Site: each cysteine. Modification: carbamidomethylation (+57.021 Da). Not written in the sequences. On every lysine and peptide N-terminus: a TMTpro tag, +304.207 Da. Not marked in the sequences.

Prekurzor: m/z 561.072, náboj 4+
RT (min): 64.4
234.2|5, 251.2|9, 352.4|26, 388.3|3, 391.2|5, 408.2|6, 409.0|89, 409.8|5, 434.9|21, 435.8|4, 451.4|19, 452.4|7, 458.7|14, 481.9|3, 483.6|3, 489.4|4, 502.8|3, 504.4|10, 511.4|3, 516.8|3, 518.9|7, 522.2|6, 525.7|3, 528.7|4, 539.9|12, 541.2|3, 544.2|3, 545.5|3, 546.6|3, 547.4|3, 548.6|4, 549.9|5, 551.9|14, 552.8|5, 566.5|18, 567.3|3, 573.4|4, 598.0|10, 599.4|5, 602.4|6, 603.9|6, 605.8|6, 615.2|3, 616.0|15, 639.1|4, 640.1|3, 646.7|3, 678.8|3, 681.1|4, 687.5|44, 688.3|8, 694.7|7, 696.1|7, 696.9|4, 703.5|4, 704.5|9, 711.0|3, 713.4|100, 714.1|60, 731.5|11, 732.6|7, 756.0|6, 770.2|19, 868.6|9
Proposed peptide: IALEHPMLTDIHDK
Conf.: confident
PTMs: only the fixed ones; Molecular formula: C88[13C]14H167N21[15N]4O28S; Calculated monoisotopic mass: 2240.2484 Da; Backbone bonds with an ion: 8 of 13; Species: Homo sapiens; Neutral mass: 2240.259 Da; Order not shown by the fragments: I1-A2, P6-D10
Ions assigned: y3(2+) = 352.4 | y4(2+) = 409.0 | b5(2+) = 434.9 | y1 = 451.4 | y1 M+1 = 452.4 | y9(3+) = 458.7 | b2 = 489.4 | y10(3+) = 504.4 | b7-H2O(2+) = 539.9 | y2 = 566.5 | b13(3+) = 598.0 | b3 = 602.4 | y9(2+) = 687.5 | b10-H2O(2+) = 704.5 | b10(2+) = 713.4 | b4 = 731.5 | y10(2+) = 756.0 | b11(2+) = 770.2 | b5 = 868.6

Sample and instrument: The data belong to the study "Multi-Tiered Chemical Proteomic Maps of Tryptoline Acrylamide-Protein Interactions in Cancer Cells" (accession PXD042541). Sample source (organism): Homo sapiens. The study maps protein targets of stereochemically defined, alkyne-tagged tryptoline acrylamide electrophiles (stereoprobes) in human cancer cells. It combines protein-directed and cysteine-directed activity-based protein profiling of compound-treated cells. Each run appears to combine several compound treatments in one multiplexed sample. The sample: strain: Ramos; material: cells. Proteins were cut into peptides with trypsin. Precursor fragmentation: CID. MS2 resolution: low (0.5 m/z tolerance).